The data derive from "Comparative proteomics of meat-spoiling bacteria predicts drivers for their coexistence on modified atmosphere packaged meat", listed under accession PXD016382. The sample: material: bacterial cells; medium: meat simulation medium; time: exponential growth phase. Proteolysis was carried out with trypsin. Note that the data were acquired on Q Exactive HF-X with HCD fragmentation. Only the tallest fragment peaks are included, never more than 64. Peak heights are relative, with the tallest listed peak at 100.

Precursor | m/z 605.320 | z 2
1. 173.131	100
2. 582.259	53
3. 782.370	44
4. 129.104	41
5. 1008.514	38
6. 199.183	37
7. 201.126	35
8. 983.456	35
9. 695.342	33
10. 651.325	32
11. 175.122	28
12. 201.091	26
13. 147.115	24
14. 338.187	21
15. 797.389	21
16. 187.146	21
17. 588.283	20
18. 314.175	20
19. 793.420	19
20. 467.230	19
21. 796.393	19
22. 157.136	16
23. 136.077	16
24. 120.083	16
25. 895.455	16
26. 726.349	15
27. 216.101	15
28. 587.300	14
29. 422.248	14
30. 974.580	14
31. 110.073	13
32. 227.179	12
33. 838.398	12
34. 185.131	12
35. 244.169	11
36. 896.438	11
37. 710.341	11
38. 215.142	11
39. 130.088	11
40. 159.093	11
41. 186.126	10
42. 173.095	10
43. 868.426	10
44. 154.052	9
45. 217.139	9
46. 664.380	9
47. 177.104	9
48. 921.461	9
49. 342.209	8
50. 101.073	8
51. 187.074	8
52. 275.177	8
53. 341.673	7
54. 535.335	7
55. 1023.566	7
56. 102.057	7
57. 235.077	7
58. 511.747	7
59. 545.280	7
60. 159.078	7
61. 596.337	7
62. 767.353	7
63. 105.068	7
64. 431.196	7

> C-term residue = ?
Arginine, i.e. R.

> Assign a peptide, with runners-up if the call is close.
{"LLDAASTEFSR": 0.85}

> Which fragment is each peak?
| m/z | ion |
|---|---|
| 199.183 | a2 |
| 983.456 | y9 |
| 175.122 | y1 |
| 797.389 | y7 |
| 120.083 | imm. F |
| 726.349 | y6 |
| 227.179 | b2 |
| 868.426 | y8 |
| 342.209 | b3 |
| 102.057 | imm. E |
Probable co-eluting peptide: SLSQEELFQK [z=2] - y1 147.115, b2 201.126, y2 275.177, y3 422.248, y4 535.335, y6 793.420, y8 1008.514